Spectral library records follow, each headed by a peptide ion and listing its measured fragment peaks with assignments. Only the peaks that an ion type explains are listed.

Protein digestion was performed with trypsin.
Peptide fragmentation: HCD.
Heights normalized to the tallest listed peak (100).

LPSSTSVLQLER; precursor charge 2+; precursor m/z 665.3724
157.097	8	internal-PS-CO
175.119	19	y1
183.149	19	a2
185.092	16	internal-PS
211.144	16	b2
298.176	7	b3
304.161	5	y2
417.245	8	y3
545.303	16	y4
599.824	8	y11-H2O^2
608.830	71	y11^2
656.367	6	p-H2O^2
658.388	39	y5
757.456	20	y6
844.488	42	y7
945.536	31	y8
1032.568	46	y9
1101.590	6	y10-H2O
1119.600	100	y10
1216.652	21	y11
Estimated confidence: very high

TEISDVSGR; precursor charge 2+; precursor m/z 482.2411
102.055	15	immonium E
158.092	5	y1-NH3
175.119	33	y1
203.102	81	a2
231.097	75	b2
232.141	6	y2
319.172	9	y3
418.240	37	y4
533.267	21	y5
620.299	100	y6
733.383	97	y7
844.417	5	y8-H2O
Estimated confidence: very high

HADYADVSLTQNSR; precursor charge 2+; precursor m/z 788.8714
175.119	6	y1
181.108	29	a2
209.103	88	b2
306.120	20	b3-H2O
324.130	28	b3
350.135	3	internal-ADY
376.194	2	y3
459.199	9	a4
487.194	22	b4
504.253	6	y4
530.236	5	a5
558.231	13	b5
605.300	12	y5
655.247	4	b6-H2O
673.258	26	b6
718.383	8	y6
744.330	5	a7
772.326	13	b7
779.865	29	p-H2O^2
805.416	41	y7
841.346	4	b8-H2O
859.357	4	b8
904.484	48	y8
972.441	4	b9
1019.511	41	y9
1090.547	46	y10
1253.609	50	y11
1350.625	3	y12-H2O
1351.618	6	y12-NH3
1368.636	100	y12
1439.673	53	y13
Estimated confidence: very high

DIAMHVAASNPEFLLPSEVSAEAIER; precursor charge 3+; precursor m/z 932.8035
175.119	4	y1
217.082	5	internal-SE
227.103	9	internal-PE
374.171	6	internal-PEF
488.283	3	y4
594.299	8	y11^2
610.275	4	b12-NH3^2
618.788	12	b12^2
667.324	4	b6
688.362	3	y6
692.322	7	b13^2
738.360	4	b7
775.394	9	y7
809.397	5	b8
836.437	10	y15-H2O^2
874.463	7	y8
896.431	4	b9
992.461	8	b10-H2O
1003.506	4	y9
1010.472	22	b10
1090.536	7	y10
1169.579	4	y11-H2O
1187.589	100	y11
1236.567	12	b12
1300.674	8	y12
1383.634	6	b13
1496.718	6	b14
1609.801	6	b15
Estimated confidence: very high